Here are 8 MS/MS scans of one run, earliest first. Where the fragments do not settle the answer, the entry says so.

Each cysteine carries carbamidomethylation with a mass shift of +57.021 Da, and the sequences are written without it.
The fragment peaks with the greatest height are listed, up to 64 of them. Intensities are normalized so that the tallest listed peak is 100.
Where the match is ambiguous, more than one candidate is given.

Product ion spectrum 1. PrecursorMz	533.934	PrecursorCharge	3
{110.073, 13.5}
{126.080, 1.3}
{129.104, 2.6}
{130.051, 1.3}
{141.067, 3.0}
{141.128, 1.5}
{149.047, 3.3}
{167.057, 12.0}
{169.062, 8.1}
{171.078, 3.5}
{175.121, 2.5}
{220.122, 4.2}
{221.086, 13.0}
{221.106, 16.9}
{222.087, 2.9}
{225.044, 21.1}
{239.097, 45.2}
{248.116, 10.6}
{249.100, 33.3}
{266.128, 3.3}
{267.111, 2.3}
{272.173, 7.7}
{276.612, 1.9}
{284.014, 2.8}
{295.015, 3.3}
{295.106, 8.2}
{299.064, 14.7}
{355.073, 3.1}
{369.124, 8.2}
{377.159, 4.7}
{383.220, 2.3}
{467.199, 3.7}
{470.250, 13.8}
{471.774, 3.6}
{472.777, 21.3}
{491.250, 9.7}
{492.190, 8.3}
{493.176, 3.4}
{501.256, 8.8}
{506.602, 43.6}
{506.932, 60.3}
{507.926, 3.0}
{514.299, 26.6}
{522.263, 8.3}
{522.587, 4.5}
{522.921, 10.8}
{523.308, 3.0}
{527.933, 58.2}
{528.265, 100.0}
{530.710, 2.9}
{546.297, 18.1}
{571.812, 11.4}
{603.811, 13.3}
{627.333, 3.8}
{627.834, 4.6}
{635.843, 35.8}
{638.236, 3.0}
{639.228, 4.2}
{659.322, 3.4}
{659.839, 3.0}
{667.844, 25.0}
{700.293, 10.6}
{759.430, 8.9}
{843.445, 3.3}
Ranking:
1) QHQDM[Oxidation]PAPRPPGPR - 99%
Modifications: oxidation on M5
Chemical formula: C67H106N24O20S
Fragment ions:
{110.073, 13.5} immonium H
{126.080, 1.3} none
{129.104, 2.6} none
{130.051, 1.3} none
{141.067, 3.0} none
{141.128, 1.5} none
{149.047, 3.3} none
{167.057, 12.0} none
{169.062, 8.1} none
{171.078, 3.5} none
{175.121, 2.5} y1
{220.122, 4.2} none
{221.086, 13.0} none
{221.106, 16.9} none
{222.087, 2.9} none
{225.044, 21.1} none
{239.097, 45.2} none
{248.116, 10.6} b2-H2O
{249.100, 33.3} b2-NH3
{266.128, 3.3} b2
{267.111, 2.3} none
{272.173, 7.7} y2
{276.612, 1.9} none
{284.014, 2.8} none
{295.015, 3.3} none
{295.106, 8.2} none
{299.064, 14.7} none
{355.073, 3.1} none
{369.124, 8.2} none
{377.159, 4.7} b6++
{383.220, 2.3} none
{467.199, 3.7} none
{470.250, 13.8} none
{471.774, 3.6} none
{472.777, 21.3} y9++
{491.250, 9.7} y13+++
{492.190, 8.3} b4-NH3
{493.176, 3.4} none
{501.256, 8.8} none
{506.602, 43.6} none
{506.932, 60.3} none
{507.926, 3.0} none
{514.299, 26.6} y10-CH4SO++
{522.263, 8.3} none
{522.587, 4.5} none
{522.921, 10.8} none
{523.308, 3.0} y5
{527.933, 58.2} p-H2O+++
{528.265, 100.0} p-NH3+++
{530.710, 2.9} none
{546.297, 18.1} y10++
{571.812, 11.4} y11-CH4SO++
{603.811, 13.3} y11++
{627.333, 3.8} none
{627.834, 4.6} none
{635.843, 35.8} y12-CH4SO++
{638.236, 3.0} b5-H2O
{639.228, 4.2} b5-NH3
{659.322, 3.4} y12-NH3++
{659.839, 3.0} none
{667.844, 25.0} y12++
{700.293, 10.6} none
{759.430, 8.9} y7-NH3
{843.445, 3.3} none

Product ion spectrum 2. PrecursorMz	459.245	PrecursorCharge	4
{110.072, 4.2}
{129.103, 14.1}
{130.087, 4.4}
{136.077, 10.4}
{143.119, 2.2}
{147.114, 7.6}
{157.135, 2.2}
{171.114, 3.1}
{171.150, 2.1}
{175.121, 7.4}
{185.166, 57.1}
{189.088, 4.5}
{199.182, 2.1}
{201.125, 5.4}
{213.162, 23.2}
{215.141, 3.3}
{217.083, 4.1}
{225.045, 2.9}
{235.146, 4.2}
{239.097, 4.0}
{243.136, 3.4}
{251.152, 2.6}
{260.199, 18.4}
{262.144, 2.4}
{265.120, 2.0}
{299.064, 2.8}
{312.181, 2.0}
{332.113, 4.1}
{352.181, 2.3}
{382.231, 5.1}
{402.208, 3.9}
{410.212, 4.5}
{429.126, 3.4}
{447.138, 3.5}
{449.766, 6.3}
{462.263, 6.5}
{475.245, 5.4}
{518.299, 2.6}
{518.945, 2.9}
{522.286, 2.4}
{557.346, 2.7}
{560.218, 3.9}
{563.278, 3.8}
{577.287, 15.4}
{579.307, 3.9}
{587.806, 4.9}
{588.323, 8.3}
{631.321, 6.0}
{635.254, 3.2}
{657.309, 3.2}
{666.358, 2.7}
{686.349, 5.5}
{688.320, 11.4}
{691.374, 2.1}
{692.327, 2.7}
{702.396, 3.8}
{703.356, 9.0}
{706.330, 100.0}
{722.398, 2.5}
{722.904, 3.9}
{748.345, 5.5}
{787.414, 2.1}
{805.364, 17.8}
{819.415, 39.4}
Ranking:
1) STM[Oxidation]KPVQKVLEDSDLK - 90%
Modifications: oxidation on M3
Chemical formula: C78H136N20O28S
Fragment ions:
{110.072, 4.2} none
{129.103, 14.1} y1-H2O
{130.087, 4.4} y1-NH3
{136.077, 10.4} none
{143.119, 2.2} none
{147.114, 7.6} y1
{157.135, 2.2} none
{171.114, 3.1} none
{171.150, 2.1} none
{175.121, 7.4} none
{185.166, 57.1} VL-CO internal
{189.088, 4.5} b2
{199.182, 2.1} none
{201.125, 5.4} none
{213.162, 23.2} VL internal
{215.141, 3.3} LE-CO internal
{217.083, 4.1} none
{225.045, 2.9} none
{235.146, 4.2} none
{239.097, 4.0} none
{243.136, 3.4} LE internal
{251.152, 2.6} none
{260.199, 18.4} y2
{262.144, 2.4} none
{265.120, 2.0} none
{299.064, 2.8} none
{312.181, 2.0} none
{332.113, 4.1} EDS internal
{352.181, 2.3} none
{382.231, 5.1} none
{402.208, 3.9} none
{410.212, 4.5} y7++
{429.126, 3.4} none
{447.138, 3.5} EDSD internal
{449.766, 6.3} none
{462.263, 6.5} y4
{475.245, 5.4} none
{518.299, 2.6} none
{518.945, 2.9} none
{522.286, 2.4} none
{557.346, 2.7} none
{560.218, 3.9} none
{563.278, 3.8} none
{577.287, 15.4} y5
{579.307, 3.9} y10-NH3++
{587.806, 4.9} none
{588.323, 8.3} none
{631.321, 6.0} none
{635.254, 3.2} none
{657.309, 3.2} none
{666.358, 2.7} none
{686.349, 5.5} none
{688.320, 11.4} y6-H2O
{691.374, 2.1} none
{692.327, 2.7} none
{702.396, 3.8} none
{703.356, 9.0} none
{706.330, 100.0} y6
{722.398, 2.5} none
{722.904, 3.9} none
{748.345, 5.5} none
{787.414, 2.1} none
{805.364, 17.8} none
{819.415, 39.4} y7

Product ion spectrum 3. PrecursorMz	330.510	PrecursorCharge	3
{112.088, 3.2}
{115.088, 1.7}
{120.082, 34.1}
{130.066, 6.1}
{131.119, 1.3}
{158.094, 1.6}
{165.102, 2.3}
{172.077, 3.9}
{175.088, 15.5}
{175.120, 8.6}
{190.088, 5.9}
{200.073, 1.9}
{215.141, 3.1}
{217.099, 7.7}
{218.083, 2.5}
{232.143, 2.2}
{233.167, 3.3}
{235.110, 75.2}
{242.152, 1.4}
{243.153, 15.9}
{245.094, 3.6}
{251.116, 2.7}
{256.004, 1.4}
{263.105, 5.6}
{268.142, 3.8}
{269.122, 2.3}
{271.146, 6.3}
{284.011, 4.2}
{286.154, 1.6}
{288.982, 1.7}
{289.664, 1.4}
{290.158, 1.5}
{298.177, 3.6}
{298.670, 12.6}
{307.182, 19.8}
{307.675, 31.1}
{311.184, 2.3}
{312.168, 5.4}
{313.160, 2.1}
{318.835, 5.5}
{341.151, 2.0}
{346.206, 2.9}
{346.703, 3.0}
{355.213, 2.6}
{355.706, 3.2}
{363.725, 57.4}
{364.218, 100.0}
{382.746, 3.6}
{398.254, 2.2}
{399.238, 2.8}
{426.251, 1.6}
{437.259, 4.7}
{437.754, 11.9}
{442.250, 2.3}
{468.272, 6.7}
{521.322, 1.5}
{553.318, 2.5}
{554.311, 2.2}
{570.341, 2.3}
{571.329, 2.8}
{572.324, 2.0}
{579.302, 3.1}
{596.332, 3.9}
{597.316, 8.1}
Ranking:
1) DFLQ[Deamidated]RPGR - 99%
Modifications: deamidation on Q4
Chemical formula: C43H68N14O13
Fragment ions:
{112.088, 3.2} immonium R-NH3
{115.088, 1.7} none
{120.082, 34.1} immonium F
{130.066, 6.1} none
{131.119, 1.3} none
{158.094, 1.6} y1-NH3
{165.102, 2.3} y3++
{172.077, 3.9} none
{175.088, 15.5} none
{175.120, 8.6} y1
{190.088, 5.9} none
{200.073, 1.9} none
{215.141, 3.1} none
{217.099, 7.7} none
{218.083, 2.5} none
{232.143, 2.2} y2
{233.167, 3.3} none
{235.110, 75.2} a2
{242.152, 1.4} none
{243.153, 15.9} y4++
{245.094, 3.6} b2-H2O
{251.116, 2.7} none
{256.004, 1.4} none
{263.105, 5.6} b2
{268.142, 3.8} none
{269.122, 2.3} none
{271.146, 6.3} none
{284.011, 4.2} none
{286.154, 1.6} Q[Deamidated]R internal
{288.982, 1.7} none
{289.664, 1.4} none
{290.158, 1.5} none
{298.177, 3.6} none
{298.670, 12.6} none
{307.182, 19.8} none
{307.675, 31.1} y5++
{311.184, 2.3} y3-H2O
{312.168, 5.4} y3-NH3
{313.160, 2.1} none
{318.835, 5.5} none
{341.151, 2.0} none
{346.206, 2.9} none
{346.703, 3.0} none
{355.213, 2.6} none
{355.706, 3.2} y6-NH3++
{363.725, 57.4} none
{364.218, 100.0} y6++
{382.746, 3.6} none
{398.254, 2.2} none
{399.238, 2.8} LQ[Deamidated]R internal
{426.251, 1.6} none
{437.259, 4.7} none
{437.754, 11.9} y7++
{442.250, 2.3} none
{468.272, 6.7} y4-NH3
{521.322, 1.5} none
{553.318, 2.5} none
{554.311, 2.2} none
{570.341, 2.3} none
{571.329, 2.8} none
{572.324, 2.0} none
{579.302, 3.1} none
{596.332, 3.9} none
{597.316, 8.1} y5-NH3

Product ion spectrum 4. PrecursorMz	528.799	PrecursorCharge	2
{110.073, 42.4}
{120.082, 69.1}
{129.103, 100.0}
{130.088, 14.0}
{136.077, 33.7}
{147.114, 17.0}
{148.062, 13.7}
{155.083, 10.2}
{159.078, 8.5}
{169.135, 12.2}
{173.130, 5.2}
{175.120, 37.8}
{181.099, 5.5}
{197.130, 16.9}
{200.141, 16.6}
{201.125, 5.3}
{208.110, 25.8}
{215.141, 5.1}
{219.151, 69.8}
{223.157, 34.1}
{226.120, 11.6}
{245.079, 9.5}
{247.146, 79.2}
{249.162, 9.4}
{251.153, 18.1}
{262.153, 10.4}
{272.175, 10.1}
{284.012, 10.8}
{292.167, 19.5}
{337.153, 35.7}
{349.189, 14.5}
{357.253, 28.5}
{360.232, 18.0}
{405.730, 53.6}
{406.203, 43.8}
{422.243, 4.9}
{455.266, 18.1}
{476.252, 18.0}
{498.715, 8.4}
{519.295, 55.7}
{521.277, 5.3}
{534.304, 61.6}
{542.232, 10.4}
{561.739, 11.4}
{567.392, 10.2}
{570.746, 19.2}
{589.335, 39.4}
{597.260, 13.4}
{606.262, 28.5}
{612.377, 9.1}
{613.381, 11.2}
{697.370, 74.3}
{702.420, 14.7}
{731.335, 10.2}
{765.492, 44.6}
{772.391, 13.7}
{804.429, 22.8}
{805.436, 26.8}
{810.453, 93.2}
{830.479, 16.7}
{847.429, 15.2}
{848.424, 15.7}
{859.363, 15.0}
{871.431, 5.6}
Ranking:
1) MVLYKM[Oxidation]KK - 40%
2) QGRPRQASR as its M+1 isotope - 5%
Fragment ions (first sequence):
{110.073, 42.4} none
{120.082, 69.1} none
{129.103, 100.0} y1-H2O
{130.088, 14.0} y1-NH3
{136.077, 33.7} immonium Y
{147.114, 17.0} y1
{148.062, 13.7} none
{155.083, 10.2} none
{159.078, 8.5} none
{169.135, 12.2} none
{173.130, 5.2} none
{175.120, 37.8} none
{181.099, 5.5} none
{197.130, 16.9} none
{200.141, 16.6} none
{201.125, 5.3} none
{208.110, 25.8} none
{215.141, 5.1} none
{219.151, 69.8} none
{223.157, 34.1} none
{226.120, 11.6} none
{245.079, 9.5} none
{247.146, 79.2} none
{249.162, 9.4} none
{251.153, 18.1} none
{262.153, 10.4} none
{272.175, 10.1} none
{284.012, 10.8} none
{292.167, 19.5} none
{337.153, 35.7} none
{349.189, 14.5} none
{357.253, 28.5} none
{360.232, 18.0} none
{405.730, 53.6} none
{406.203, 43.8} none
{422.243, 4.9} y3
{455.266, 18.1} none
{476.252, 18.0} none
{498.715, 8.4} none
{519.295, 55.7} none
{521.277, 5.3} none
{534.304, 61.6} none
{542.232, 10.4} none
{561.739, 11.4} none
{567.392, 10.2} none
{570.746, 19.2} none
{589.335, 39.4} none
{597.260, 13.4} none
{606.262, 28.5} none
{612.377, 9.1} none
{613.381, 11.2} none
{697.370, 74.3} none
{702.420, 14.7} none
{731.335, 10.2} none
{765.492, 44.6} none
{772.391, 13.7} none
{804.429, 22.8} none
{805.436, 26.8} none
{810.453, 93.2} none
{830.479, 16.7} none
{847.429, 15.2} none
{848.424, 15.7} none
{859.363, 15.0} none
{871.431, 5.6} none

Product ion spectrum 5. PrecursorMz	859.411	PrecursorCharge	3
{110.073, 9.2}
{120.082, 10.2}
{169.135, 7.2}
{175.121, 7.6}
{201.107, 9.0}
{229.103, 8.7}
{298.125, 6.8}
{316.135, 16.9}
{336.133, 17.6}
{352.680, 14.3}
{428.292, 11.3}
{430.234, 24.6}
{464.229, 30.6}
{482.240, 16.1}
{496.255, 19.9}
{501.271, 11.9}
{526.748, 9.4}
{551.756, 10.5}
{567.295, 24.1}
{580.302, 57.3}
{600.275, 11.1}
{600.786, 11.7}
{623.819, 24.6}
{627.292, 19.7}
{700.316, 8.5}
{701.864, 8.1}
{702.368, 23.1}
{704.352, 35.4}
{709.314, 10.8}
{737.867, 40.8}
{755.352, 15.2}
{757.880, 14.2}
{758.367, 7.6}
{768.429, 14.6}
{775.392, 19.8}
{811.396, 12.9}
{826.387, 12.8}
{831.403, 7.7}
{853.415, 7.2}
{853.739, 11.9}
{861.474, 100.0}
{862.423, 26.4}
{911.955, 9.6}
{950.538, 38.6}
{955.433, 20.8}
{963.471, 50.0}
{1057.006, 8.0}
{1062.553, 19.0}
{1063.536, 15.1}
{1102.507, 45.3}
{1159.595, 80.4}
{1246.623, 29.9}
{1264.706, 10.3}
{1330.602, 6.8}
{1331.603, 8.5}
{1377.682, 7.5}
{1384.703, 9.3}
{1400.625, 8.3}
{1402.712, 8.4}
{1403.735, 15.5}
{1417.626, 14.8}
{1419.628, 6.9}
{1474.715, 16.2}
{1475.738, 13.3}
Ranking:
1) [Gln->pyro-Glu]-QSHKYQAEFPMSPVTSAHAGTYR - 99%
Modifications: cyclisation to pyroglutamate on the N-terminus
Chemical formula: C114H166N32O35S
Fragment ions:
{110.073, 9.2} immonium H
{120.082, 10.2} immonium F
{169.135, 7.2} none
{175.121, 7.6} y1
{201.107, 9.0} PM-CO internal
{229.103, 8.7} PM internal
{298.125, 6.8} PMS-H2O internal
{316.135, 16.9} PMS internal
{336.133, 17.6} b3
{352.680, 14.3} y6++
{428.292, 11.3} none
{430.234, 24.6} none
{464.229, 30.6} b4
{482.240, 16.1} y9++
{496.255, 19.9} y4
{501.271, 11.9} none
{526.748, 9.4} none
{551.756, 10.5} b9++
{567.295, 24.1} y5
{580.302, 57.3} y11++
{600.275, 11.1} b10++
{600.786, 11.7} none
{623.819, 24.6} y12++
{627.292, 19.7} b5
{700.316, 8.5} b12-H2O++
{701.864, 8.1} none
{702.368, 23.1} none
{704.352, 35.4} y6
{709.314, 10.8} b12++
{737.867, 40.8} y14++
{755.352, 15.2} b6
{757.880, 14.2} none
{758.367, 7.6} y7-NH3
{768.429, 14.6} none
{775.392, 19.8} y7
{811.396, 12.9} y15++
{826.387, 12.8} b7
{831.403, 7.7} none
{853.415, 7.2} p-H2O+++
{853.739, 11.9} p-NH3+++
{861.474, 100.0} none
{862.423, 26.4} y8
{911.955, 9.6} none
{950.538, 38.6} none
{955.433, 20.8} b8
{963.471, 50.0} y9
{1057.006, 8.0} y19++
{1062.553, 19.0} y10
{1063.536, 15.1} none
{1102.507, 45.3} b9
{1159.595, 80.4} y11
{1246.623, 29.9} y12
{1264.706, 10.3} none
{1330.602, 6.8} b11
{1331.603, 8.5} b11 13C
{1377.682, 7.5} y13
{1384.703, 9.3} none
{1400.625, 8.3} b12-NH3
{1402.712, 8.4} none
{1403.735, 15.5} none
{1417.626, 14.8} b12
{1419.628, 6.9} none
{1474.715, 16.2} y14
{1475.738, 13.3} none

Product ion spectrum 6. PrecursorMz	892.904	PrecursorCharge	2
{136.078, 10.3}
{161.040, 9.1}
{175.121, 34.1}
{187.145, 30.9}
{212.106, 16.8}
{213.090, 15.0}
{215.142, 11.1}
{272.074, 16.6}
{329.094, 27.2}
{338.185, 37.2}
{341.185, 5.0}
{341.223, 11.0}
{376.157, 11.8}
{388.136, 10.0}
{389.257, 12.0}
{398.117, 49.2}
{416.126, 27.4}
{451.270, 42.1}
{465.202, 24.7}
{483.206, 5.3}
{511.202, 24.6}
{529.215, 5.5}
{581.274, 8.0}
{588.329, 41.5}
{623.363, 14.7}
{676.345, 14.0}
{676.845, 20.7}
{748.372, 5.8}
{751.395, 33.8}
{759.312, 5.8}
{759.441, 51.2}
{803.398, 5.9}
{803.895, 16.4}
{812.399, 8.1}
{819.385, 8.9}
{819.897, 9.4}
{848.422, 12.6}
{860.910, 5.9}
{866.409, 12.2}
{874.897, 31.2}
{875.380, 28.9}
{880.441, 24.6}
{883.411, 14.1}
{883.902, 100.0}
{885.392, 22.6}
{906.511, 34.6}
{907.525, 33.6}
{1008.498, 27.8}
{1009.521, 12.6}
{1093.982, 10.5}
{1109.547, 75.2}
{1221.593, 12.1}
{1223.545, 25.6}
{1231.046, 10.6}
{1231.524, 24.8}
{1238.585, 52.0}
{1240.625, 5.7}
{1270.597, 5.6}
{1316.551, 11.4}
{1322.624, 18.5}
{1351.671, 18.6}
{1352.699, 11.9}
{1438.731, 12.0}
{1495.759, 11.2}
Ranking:
1) CQ[Deamidated]GSLETQEYHLYR - 60%
2) CQGSLETQEYHLYR as its M+1 isotope - 35%
Fragment ions (first sequence):
{136.078, 10.3} immonium Y
{161.040, 9.1} none
{175.121, 34.1} y1
{187.145, 30.9} none
{212.106, 16.8} none
{213.090, 15.0} none
{215.142, 11.1} none
{272.074, 16.6} b2-H2O
{329.094, 27.2} b3-H2O
{338.185, 37.2} y2
{341.185, 5.0} none
{341.223, 11.0} none
{376.157, 11.8} none
{388.136, 10.0} none
{389.257, 12.0} none
{398.117, 49.2} none
{416.126, 27.4} b4-H2O
{451.270, 42.1} y3
{465.202, 24.7} none
{483.206, 5.3} none
{511.202, 24.6} none
{529.215, 5.5} b5-H2O
{581.274, 8.0} none
{588.329, 41.5} y4
{623.363, 14.7} none
{676.345, 14.0} y10++
{676.845, 20.7} y10++ 13C
{748.372, 5.8} y12++
{751.395, 33.8} y5
{759.312, 5.8} none
{759.441, 51.2} none
{803.398, 5.9} none
{803.895, 16.4} none
{812.399, 8.1} none
{819.385, 8.9} none
{819.897, 9.4} none
{848.422, 12.6} none
{860.910, 5.9} none
{866.409, 12.2} none
{874.897, 31.2} none
{875.380, 28.9} none
{880.441, 24.6} y6
{883.411, 14.1} none
{883.902, 100.0} p-H2O++
{885.392, 22.6} none
{906.511, 34.6} none
{907.525, 33.6} none
{1008.498, 27.8} y7
{1009.521, 12.6} none
{1093.982, 10.5} none
{1109.547, 75.2} y8
{1221.593, 12.1} none
{1223.545, 25.6} none
{1231.046, 10.6} none
{1231.524, 24.8} none
{1238.585, 52.0} y9
{1240.625, 5.7} none
{1270.597, 5.6} none
{1316.551, 11.4} none
{1322.624, 18.5} none
{1351.671, 18.6} y10
{1352.699, 11.9} none
{1438.731, 12.0} none
{1495.759, 11.2} none

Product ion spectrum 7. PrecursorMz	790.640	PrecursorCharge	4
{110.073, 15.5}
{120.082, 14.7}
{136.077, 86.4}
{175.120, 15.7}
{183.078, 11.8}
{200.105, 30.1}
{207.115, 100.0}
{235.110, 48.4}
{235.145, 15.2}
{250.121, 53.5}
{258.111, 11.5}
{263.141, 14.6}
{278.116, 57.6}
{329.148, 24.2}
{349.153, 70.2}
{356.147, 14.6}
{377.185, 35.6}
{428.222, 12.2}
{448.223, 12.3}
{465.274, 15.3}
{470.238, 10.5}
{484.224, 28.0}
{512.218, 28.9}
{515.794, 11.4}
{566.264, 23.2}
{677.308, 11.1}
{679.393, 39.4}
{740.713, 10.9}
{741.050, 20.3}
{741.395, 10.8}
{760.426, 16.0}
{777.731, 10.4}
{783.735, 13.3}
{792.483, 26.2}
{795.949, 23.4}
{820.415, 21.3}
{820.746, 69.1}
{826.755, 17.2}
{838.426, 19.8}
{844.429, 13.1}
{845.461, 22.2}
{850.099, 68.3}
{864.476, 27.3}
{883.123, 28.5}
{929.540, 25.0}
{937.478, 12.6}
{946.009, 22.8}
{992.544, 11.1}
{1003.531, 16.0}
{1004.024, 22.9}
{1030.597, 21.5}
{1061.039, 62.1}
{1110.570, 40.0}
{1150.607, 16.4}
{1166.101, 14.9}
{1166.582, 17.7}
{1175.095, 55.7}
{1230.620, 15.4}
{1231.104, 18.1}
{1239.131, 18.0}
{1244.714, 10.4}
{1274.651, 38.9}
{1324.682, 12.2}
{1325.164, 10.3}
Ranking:
1) AYNYVAQEVDDYHAFQTLTHIYNKVR as its M+1 isotope - 85%
Modifications: none
Chemical formula: C144H208N38O43
Fragment ions:
{110.073, 15.5} immonium H
{120.082, 14.7} immonium F
{136.077, 86.4} immonium Y
{175.120, 15.7} y1
{183.078, 11.8} none
{200.105, 30.1} AQ internal
{207.115, 100.0} a2
{235.110, 48.4} b2
{235.145, 15.2} YV-CO internal
{250.121, 53.5} YN-CO internal
{258.111, 11.5} QE internal
{263.141, 14.6} YV internal
{278.116, 57.6} YN internal
{329.148, 24.2} AQE internal
{349.153, 70.2} b3
{356.147, 14.6} none
{377.185, 35.6} NYV internal
{428.222, 12.2} none
{448.223, 12.3} NYVA internal
{465.274, 15.3} y7++
{470.238, 10.5} none
{484.224, 28.0} a4
{512.218, 28.9} b4
{515.794, 11.4} y8++
{566.264, 23.2} none
{677.308, 11.1} none
{679.393, 39.4} y5
{740.713, 10.9} y18+++
{741.050, 20.3} y18+++ 13C
{741.395, 10.8} none
{760.426, 16.0} y12++
{777.731, 10.4} none
{783.735, 13.3} y19+++
{792.483, 26.2} y6
{795.949, 23.4} y13++
{820.415, 21.3} none
{820.746, 69.1} none
{826.755, 17.2} none
{838.426, 19.8} none
{844.429, 13.1} none
{845.461, 22.2} none
{850.099, 68.3} y21+++
{864.476, 27.3} y14++
{883.123, 28.5} y22+++
{929.540, 25.0} y7
{937.478, 12.6} y23+++
{946.009, 22.8} y15++
{992.544, 11.1} none
{1003.531, 16.0} y16++
{1004.024, 22.9} y16++ 13C
{1030.597, 21.5} y8
{1061.039, 62.1} y17++
{1110.570, 40.0} y18++
{1150.607, 16.4} none
{1166.101, 14.9} y19-H2O++
{1166.582, 17.7} y19-NH3++
{1175.095, 55.7} y19++
{1230.620, 15.4} y20-NH3++
{1231.104, 18.1} none
{1239.131, 18.0} y20++
{1244.714, 10.4} y10
{1274.651, 38.9} y21++
{1324.682, 12.2} none
{1325.164, 10.3} none

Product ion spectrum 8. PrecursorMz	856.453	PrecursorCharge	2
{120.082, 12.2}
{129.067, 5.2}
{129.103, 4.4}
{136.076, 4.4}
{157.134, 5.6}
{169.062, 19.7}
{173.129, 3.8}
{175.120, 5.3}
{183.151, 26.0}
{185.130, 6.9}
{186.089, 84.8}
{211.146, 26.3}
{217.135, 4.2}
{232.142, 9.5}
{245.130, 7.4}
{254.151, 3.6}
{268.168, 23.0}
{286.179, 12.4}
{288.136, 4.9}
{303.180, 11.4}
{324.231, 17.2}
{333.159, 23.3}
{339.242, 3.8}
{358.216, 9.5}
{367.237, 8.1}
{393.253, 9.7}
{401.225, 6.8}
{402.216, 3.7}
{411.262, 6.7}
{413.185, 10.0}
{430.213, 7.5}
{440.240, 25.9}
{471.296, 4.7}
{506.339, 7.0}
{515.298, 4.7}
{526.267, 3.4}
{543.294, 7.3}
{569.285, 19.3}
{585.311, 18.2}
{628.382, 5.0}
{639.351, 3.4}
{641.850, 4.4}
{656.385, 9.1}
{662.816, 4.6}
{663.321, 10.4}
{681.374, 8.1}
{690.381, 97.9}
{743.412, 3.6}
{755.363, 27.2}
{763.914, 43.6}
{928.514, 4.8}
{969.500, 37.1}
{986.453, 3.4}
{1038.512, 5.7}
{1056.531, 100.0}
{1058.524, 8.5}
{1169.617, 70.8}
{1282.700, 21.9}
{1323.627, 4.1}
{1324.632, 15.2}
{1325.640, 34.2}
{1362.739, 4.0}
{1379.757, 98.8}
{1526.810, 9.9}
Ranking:
1) GQFPILSITWEHAGR - 99%
Modifications: none
Chemical formula: C79H118N22O21
Fragment ions:
{120.082, 12.2} immonium F
{129.067, 5.2} AG internal
{129.103, 4.4} none
{136.076, 4.4} none
{157.134, 5.6} none
{169.062, 19.7} b2-NH3
{173.129, 3.8} none
{175.120, 5.3} y1
{183.151, 26.0} PI-CO internal
{185.130, 6.9} none
{186.089, 84.8} b2
{211.146, 26.3} PI internal
{217.135, 4.2} FP-CO internal
{232.142, 9.5} y2
{245.130, 7.4} FP internal
{254.151, 3.6} none
{268.168, 23.0} none
{286.179, 12.4} none
{288.136, 4.9} TW internal
{303.180, 11.4} y3
{324.231, 17.2} PIL internal
{333.159, 23.3} b3
{339.242, 3.8} none
{358.216, 9.5} FPI internal
{367.237, 8.1} none
{393.253, 9.7} none
{401.225, 6.8} none
{402.216, 3.7} a4
{411.262, 6.7} PILS internal
{413.185, 10.0} b4-NH3
{430.213, 7.5} b4
{440.240, 25.9} y4
{471.296, 4.7} none
{506.339, 7.0} none
{515.298, 4.7} a5
{526.267, 3.4} b5-NH3
{543.294, 7.3} b5
{569.285, 19.3} y5
{585.311, 18.2} y10++
{628.382, 5.0} a6
{639.351, 3.4} b6-NH3
{641.850, 4.4} y11++
{656.385, 9.1} b6
{662.816, 4.6} none
{663.321, 10.4} none
{681.374, 8.1} y12-H2O++
{690.381, 97.9} y12++
{743.412, 3.6} b7
{755.363, 27.2} y6
{763.914, 43.6} y13++
{928.514, 4.8} none
{969.500, 37.1} y8
{986.453, 3.4} none
{1038.512, 5.7} y9-H2O
{1056.531, 100.0} y9
{1058.524, 8.5} none
{1169.617, 70.8} y10
{1282.700, 21.9} y11
{1323.627, 4.1} none
{1324.632, 15.2} none
{1325.640, 34.2} none
{1362.739, 4.0} y12-NH3
{1379.757, 98.8} y12
{1526.810, 9.9} y13

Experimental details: The material is from Homo sapiens. Peptides were generated by digestion with trypsin. The technique used to fragment the peptides was HCD.